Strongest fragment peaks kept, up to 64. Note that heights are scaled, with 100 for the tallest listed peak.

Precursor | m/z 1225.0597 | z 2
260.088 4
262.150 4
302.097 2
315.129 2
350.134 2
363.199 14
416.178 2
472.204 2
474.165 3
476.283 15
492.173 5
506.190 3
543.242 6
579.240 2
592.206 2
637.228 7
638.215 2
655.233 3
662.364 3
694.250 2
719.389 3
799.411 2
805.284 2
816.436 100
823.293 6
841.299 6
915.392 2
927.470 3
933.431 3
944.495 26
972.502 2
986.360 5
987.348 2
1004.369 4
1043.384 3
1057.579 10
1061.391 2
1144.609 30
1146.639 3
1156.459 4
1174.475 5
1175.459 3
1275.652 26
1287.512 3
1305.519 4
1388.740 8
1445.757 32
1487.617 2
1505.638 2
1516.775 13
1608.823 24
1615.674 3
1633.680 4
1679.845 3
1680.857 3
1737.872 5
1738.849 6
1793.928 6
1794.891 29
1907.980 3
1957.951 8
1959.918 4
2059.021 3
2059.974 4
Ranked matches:
#1 GSDMTYGEYGLMSLQPGWITSR | near certain
Intensity explained: 84% | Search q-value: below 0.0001 | Source protein: Large ribosomal subunit protein uL16 (rplP, Q1D768) | Organism: Myxococcus xanthus | Neutral mass: 2448.105 Da | Residues the ladder does not order: G1-D3, S21-R22
Peaks accounted for:
260.088  b3
262.150  y2
350.134  internal YGE
363.199  y3
474.165  b5-H2O
476.283  y4
492.173  b5
637.228  b6-H2O
655.233  b6
662.364  y5
694.250  b7-H2O
719.389  y6
799.411  y7-NH3
816.436  y7
823.293  b8-H2O
841.299  b8
927.470  y8-NH3
944.495  y8
986.360  b9-H2O
1004.369  b9
1043.384  b10-H2O
1057.579  y9
1061.391  b10
1144.609  y10
1156.459  b11-H2O
1174.475  b11
1275.652  y11
1287.512  b12-H2O
1305.519  b12
1388.740  y12
1445.757  y13
1487.617  b14-H2O
1505.638  b14
1608.823  y14
1615.674  b15-H2O
1633.680  b15
1737.872  y15
1794.891  y16
1957.951  y17
2059.021  y18

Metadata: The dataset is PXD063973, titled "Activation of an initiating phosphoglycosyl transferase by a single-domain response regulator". The sample derives from Myxococcus xanthus DK 1622. Experimental condition: strain: DK1622 background; material: cells. The proteins had been digested by trypsin. Setup: Orbitrap Exploris 480, HCD.